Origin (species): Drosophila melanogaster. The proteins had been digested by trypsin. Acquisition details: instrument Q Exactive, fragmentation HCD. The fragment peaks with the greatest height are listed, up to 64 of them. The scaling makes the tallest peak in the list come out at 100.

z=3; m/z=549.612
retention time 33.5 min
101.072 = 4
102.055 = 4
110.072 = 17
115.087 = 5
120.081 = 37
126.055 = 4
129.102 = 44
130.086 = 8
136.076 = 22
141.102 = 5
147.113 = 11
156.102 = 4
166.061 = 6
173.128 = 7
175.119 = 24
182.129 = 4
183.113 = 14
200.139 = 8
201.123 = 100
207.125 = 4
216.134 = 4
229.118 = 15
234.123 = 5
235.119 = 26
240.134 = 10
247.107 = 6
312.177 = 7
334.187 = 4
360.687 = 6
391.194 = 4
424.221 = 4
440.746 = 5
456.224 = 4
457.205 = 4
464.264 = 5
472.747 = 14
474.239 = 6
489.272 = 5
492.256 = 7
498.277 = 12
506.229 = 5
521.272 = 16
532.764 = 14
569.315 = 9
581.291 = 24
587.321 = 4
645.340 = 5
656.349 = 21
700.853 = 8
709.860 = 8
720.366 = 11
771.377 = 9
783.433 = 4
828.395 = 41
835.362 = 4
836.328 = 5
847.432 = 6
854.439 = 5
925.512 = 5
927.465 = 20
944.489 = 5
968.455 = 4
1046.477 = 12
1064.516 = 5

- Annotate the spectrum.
  175.119 y1
312.177 y2
498.277 y4
569.315 y5
656.349 y6
771.377 y7
828.395 y8
927.465 y9
1064.516 y10
532.764 y10++
581.291 y11++
645.340 y12++
709.860 y13++
229.118 b2
720.366 b6
360.687 b6++
700.853 y13-H2O++
235.119 b4-NH3++
201.123 a2
334.187 internal PHV
492.256 internal EKPH
102.055 imm. E
110.072 imm. H

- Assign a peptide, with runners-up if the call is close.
  DIEKPHVGDSASVHR - 99%

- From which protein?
  Small ribosomal subunit protein uS10 (RpS20, P55828), residues 7 to 21.

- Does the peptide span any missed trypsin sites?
  No.